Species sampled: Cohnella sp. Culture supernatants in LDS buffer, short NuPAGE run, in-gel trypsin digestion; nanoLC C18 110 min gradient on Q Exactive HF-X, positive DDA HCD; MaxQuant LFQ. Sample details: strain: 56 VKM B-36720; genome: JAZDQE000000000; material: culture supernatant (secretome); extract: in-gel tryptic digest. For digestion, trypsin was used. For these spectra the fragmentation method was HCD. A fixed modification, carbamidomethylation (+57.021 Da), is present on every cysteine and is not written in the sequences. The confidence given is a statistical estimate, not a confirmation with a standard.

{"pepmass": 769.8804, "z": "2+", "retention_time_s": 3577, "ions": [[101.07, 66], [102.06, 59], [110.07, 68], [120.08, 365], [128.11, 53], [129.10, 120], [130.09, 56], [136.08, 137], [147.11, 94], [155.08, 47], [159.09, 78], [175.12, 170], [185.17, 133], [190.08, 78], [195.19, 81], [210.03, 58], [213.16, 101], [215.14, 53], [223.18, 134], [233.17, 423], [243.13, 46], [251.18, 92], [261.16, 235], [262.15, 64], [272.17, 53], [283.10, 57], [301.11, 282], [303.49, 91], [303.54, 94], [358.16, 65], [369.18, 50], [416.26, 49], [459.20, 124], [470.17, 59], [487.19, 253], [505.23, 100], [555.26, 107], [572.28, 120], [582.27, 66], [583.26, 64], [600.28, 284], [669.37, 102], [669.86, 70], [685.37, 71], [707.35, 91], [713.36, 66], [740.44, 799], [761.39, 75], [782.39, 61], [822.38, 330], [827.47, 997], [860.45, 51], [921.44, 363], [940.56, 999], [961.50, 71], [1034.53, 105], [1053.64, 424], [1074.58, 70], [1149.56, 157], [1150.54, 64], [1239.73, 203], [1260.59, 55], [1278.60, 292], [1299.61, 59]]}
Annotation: 175.12 is y1; 262.15 is y2; 707.35 is y5; 822.38 is y6; 921.44 is y7; 1034.53 is y8; 1149.56 is y9; 1278.60 is y10; 261.16 is b2; 505.23 is b4; 1260.59 is b10-NH3; 233.17 is a2; 358.16 is int(LED); 102.06 is imm. E; 120.08 is imm. F; 159.09 is imm. W
Leading candidate: FLEDLVDW[Dioxidation]NISR (confidence 85%)
Modified residues: dioxidation on W8
Precursor mass error: +3.2 ppm
Intensity explained: 29%
Backbone bonds with an ion: 8 of 11
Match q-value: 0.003
Observed mass: 1537.746 Da